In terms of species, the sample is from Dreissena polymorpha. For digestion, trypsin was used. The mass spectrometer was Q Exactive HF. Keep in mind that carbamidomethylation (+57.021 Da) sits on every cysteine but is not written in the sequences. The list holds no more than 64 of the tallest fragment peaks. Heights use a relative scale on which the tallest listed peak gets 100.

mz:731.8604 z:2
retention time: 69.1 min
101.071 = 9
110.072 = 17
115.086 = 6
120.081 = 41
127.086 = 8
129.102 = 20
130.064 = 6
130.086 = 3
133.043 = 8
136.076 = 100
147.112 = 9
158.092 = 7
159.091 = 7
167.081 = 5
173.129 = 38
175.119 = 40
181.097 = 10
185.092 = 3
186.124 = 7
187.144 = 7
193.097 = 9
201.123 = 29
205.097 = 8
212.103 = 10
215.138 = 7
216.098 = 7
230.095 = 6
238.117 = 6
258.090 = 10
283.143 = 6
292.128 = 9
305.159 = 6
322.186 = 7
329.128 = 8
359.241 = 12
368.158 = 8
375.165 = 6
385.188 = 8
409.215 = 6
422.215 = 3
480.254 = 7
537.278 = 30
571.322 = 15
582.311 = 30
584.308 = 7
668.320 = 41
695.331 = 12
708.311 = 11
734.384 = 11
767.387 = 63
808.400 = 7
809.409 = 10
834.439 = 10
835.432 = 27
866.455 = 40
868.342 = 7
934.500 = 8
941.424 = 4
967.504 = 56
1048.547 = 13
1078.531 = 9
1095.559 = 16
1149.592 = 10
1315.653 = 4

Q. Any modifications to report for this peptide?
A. No, there is none to report.

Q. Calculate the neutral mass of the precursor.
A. By the relation M = (m/z − 1.00728) × 2, M is 1461.706 Da.

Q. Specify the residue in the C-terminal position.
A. R, that is, arginine.

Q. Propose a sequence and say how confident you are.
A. FGYQTVVMGASFR
ID confidence: firm

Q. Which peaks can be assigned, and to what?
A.
| m/z | ion |
|---|---|
| 136.076 | Y immonium |
| 767.387 | y7 |
| 967.504 | y9 |
| 668.320 | y6 |
| 120.081 | F immonium |
| 866.455 | y8 |
| 175.119 | y1 |
| 173.129 | internal TV-CO |
| 537.278 | y5 |
| 201.123 | internal TV |
| 1095.559 | y10 |
| 292.128 | internal YQ |
| 1078.531 | y10-NH3 |
| 101.071 | Q immonium |
| 205.097 | b2 |
| 368.158 | b3 |
| 216.098 | internal GAS |
| 158.092 | y1-NH3 |
| 322.186 | y2 |
| 480.254 | y4 |
| 409.215 | y3 |
| 305.159 | y2-NH3 |
| 1315.653 | y12 |

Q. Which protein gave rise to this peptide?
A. Transaldolase (DPMN_053772, A0A9D4HP54), residues 226 to 238.